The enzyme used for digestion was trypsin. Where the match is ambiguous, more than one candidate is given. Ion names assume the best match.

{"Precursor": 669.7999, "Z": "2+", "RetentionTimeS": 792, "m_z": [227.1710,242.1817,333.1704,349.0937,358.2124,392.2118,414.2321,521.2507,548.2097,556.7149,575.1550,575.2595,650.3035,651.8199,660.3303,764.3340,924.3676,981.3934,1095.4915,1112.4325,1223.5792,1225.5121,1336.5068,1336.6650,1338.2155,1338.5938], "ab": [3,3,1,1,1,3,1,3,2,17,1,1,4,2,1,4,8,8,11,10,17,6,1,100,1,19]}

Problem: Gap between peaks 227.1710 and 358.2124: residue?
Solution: The residue matching the gap of 131.0414 is methionine (M), residue mass 131.0405.

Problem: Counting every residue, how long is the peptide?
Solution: 12 residues long.

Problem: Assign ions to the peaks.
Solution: {"b2": 227.1710, "b3": 358.2124, "y4": 392.2118, "y5": 521.2507, "y10-NH3 2+": 548.2097, "y10 2+": 556.7149, "b5": 575.2595, "y6": 650.3035, "y7": 764.3340, "y8": 924.3676, "y9": 981.3934, "y10": 1112.4325, "y11": 1225.5121, "p": 1338.5938}

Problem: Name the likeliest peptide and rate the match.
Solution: LIMGC[Carbamidomethyl]NEETGSK
Confidence: 99%

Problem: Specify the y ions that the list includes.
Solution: y4, y5, y6, y7, y8, y9, y10 and y11.

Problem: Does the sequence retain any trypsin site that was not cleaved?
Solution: There are none.